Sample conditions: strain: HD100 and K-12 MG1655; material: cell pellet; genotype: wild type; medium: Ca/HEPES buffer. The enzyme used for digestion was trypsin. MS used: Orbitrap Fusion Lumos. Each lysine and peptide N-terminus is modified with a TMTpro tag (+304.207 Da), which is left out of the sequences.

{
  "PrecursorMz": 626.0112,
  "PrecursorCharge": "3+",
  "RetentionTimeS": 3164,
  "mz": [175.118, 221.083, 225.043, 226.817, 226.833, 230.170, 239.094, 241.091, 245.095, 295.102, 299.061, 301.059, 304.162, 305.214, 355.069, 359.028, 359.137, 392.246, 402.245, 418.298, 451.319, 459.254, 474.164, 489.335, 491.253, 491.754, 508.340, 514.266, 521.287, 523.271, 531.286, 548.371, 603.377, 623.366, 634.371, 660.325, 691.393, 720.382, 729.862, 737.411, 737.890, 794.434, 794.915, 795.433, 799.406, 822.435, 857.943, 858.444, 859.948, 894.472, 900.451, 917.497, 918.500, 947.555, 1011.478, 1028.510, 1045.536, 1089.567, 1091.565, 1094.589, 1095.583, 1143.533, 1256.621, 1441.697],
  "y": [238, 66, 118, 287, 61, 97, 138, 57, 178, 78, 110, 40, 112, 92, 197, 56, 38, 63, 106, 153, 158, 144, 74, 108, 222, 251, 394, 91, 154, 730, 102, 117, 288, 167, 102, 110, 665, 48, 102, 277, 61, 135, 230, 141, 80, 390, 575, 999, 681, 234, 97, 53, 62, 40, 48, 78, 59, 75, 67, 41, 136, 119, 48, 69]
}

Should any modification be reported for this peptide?
None.

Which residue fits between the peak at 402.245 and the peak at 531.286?
The difference is 129.041, which corresponds to glutamate (E), residue mass 129.043.

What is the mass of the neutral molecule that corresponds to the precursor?
It is 1875.012 Da, since (m/z − 1.00728) × 3 gives that value.

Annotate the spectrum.
175.118 (y1); 402.245 (y3); 531.286 (y4); 660.325 (y5); 1045.536 (y8); 523.271 (y8^2); 729.862 (y12^2); 418.298 (b1); 489.335 (b2); 603.377 (b3); 737.890 (b10^2); 794.915 (b11^2); 514.266 (y4-NH3); 799.406 (y6-NH3); 900.451 (y7-NH3); 1028.510 (y8-NH3); 1143.533 (y9-NH3); 1256.621 (y10-NH3); 1441.697 (y12-NH3); 305.214 (cleaved tag)

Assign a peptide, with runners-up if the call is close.
LANLDQTREENLR (0.99)
Apparently also in the isolation window: SELGMAPM(+15.99)NDGK [z=3] - 451.319 (y1); 508.340 (y2); 521.287 (b2); 623.366 (y3); 634.371 (b3); 691.393 (b4); 737.411 (y4); 822.435 (b5)